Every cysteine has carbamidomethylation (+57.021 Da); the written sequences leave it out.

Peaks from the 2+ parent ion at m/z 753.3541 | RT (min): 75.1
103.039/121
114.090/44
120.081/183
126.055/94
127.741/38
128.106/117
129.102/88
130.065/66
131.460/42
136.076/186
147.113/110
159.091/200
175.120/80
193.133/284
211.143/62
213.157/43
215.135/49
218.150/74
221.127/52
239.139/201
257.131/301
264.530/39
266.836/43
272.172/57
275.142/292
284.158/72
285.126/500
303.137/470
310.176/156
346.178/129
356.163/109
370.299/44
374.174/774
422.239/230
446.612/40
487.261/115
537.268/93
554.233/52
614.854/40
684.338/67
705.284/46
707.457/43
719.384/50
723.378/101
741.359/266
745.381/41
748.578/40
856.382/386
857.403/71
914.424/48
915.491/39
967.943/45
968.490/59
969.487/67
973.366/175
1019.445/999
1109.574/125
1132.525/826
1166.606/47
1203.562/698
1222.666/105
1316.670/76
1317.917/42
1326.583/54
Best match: (ac)-M(ox)LAIYDGFDGFAK, 0.99
PTMs: acetylation on the N-terminus and oxidation on M1
Calculated mass: 1504.6908 Da
Mass error: +1.9 ppm
Explained intensity: 68%
Cleavages seen: 10 of 12
Protein match: ATP-dependent 6-phosphofructokinase, platelet type (PFKP, Q01813)
Protein positions: 443-455
Organism: Homo sapiens
Residues the ladder does not order: M1-L2, G10-F11
Annotated peaks: {"1019.445": "y9", "1132.525": "y10", "374.174": "b3", "1203.562": "y11", "285.126": "b2-H2O", "303.137": "b2", "856.382": "y8", "275.142": "a2", "741.359": "y7", "422.239": "y4", "239.139": "b2-CH4SO", "136.076": "immonium Y", "120.081": "immonium F", "310.176": "b3-CH4SO", "346.178": "a3", "487.261": "b4", "147.113": "y1", "356.163": "b3-H2O", "537.268": "y5", "129.102": "y1-H2O", "218.150": "y2", "684.338": "y6"}

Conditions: The sample comes from Homo sapiens. The proteins had been digested by trypsin. Tandem mass spectra were obtained by HCD.